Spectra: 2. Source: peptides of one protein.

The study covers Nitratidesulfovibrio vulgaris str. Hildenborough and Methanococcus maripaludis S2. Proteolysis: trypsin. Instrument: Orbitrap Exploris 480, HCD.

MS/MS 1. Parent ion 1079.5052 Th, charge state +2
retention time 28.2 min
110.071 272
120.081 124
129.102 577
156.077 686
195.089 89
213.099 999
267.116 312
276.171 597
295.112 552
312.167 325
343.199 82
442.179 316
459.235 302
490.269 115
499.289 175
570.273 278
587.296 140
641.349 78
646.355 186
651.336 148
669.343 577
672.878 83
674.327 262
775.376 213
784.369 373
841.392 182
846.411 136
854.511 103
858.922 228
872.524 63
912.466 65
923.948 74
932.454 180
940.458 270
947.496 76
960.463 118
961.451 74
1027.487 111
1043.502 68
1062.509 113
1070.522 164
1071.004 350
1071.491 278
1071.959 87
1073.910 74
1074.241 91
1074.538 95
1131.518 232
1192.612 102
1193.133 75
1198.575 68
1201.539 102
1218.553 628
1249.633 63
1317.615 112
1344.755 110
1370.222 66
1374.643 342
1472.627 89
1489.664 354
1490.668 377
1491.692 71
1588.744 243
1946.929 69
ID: MYFKVDGVSGNNATSQFVGH [99%]
Assignments:
y1 +H 156.077
y2 +G 213.099
y3 +V 312.167
y4 +F 459.235
y5 +Q 587.296
y6 +S 674.327
y7 +T 775.376
y8 +A 846.411
y9 +N 960.463
y11 +GN 1131.518
y12 +S 1218.553
y13 +V 1317.615
y14 +G 1374.643
y15 +D 1489.664
y16 +V 1588.744
y17^2 +K 858.922
y18^2 +F 932.454
b2 +MY 295.112
b3 +F 442.179
b4 +K 570.273
b5 +V 669.343
b6 +D 784.369
b7 +G 841.392
b8 +V 940.458
b9 +S 1027.487
y2-H2O 195.089
y12-NH3 1201.539
y15-NH3 1472.627
y18-NH3^2 923.948
b5-H2O 651.336
a2 267.116
a5 641.349
a8 912.466
prec-NH3^2 1071.004
internal FK 276.171
internal KVD 343.199
internal FKVD 490.269
imm(H) 110.071
imm(F) 120.081
y15 13C 1490.668

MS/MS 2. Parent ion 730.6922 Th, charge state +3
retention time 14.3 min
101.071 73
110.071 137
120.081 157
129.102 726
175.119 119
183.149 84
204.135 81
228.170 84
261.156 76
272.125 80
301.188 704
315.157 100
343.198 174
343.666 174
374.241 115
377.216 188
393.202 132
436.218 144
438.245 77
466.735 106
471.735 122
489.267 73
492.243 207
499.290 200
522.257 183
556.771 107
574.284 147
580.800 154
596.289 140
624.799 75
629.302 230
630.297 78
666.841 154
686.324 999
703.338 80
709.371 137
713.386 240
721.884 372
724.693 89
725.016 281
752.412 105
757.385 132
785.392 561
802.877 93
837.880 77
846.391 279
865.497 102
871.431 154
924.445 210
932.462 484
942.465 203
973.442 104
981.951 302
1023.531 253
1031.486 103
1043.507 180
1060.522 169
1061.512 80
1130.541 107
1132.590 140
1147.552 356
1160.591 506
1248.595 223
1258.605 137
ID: KVDGVSGNNATSQFVGHDTTR [99%]
Assignments:
y1 +R 175.119
y3 +TT 377.216
y4 +D 492.243
y5 +H 629.302
y5^2 315.157
y6 +G 686.324
y6^2 343.666
y7 +V 785.392
y7^2 393.202
y8 +F 932.462
y8^2 466.735
y9 +Q 1060.522
y10 +S 1147.552
y10^2 574.284
y11 +T 1248.595
y11^2 624.799
y15^2 802.877
y16^2 +S 846.391
y18^2 +GV 924.445
y19^2 +D 981.951
y20^2 +V 1031.486
b2 +KV 228.170
b3 +D 343.198
b5 +GV 499.290
b8 +SGN 757.385
b9 +N 871.431
b9^2 436.218
b10 +A 942.465
b10^2 471.735
b11 +T 1043.507
b11^2 522.257
b12 +S 1130.541
b13 +Q 1258.605
b14^2 +F 703.338
y16-NH3^2 837.880
y19-NH3^2 973.442
b12-H2O^2 556.771
prec-H2O^3 724.693
prec-NH3^3 725.016
internal VDG 272.125
imm(Q) 101.071
imm(H) 110.071
imm(F) 120.081

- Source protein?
  Small ribosomal subunit protein eS1 (rps3ae, Q6LZG0, Methanococcus maripaludis).

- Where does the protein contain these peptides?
  MYFKVDGVSGNNATSQFVGH (72-91), KVDGVSGNNATSQFVGHDTTR (75-95).

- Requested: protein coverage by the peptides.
  Covered: 24 of 225 residues = 11%.